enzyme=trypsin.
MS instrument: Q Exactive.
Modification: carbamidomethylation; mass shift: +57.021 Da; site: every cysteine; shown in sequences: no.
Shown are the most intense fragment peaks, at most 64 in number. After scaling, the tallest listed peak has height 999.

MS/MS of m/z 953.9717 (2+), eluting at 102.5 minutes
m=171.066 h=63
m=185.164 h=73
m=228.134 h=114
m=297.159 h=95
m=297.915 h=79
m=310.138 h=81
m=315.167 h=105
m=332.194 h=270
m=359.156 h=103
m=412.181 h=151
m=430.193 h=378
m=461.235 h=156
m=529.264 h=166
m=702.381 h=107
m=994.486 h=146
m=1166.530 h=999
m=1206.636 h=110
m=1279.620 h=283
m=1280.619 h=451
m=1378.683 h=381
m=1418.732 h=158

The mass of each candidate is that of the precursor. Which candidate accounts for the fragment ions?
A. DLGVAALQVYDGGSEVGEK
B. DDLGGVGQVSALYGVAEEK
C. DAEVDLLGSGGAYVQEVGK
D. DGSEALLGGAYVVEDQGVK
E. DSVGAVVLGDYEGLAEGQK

E

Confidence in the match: 0.99
Fragment ions: int(VGA) (228.134); y3-17 (315.167); y3 (332.194); b4 (359.156); b5-18 (412.181); b5 (430.193); y4 (461.235); b6 (529.264); y7 (702.381); y9 (994.486); y11 (1166.530); y12 (1279.620); y13 (1378.683)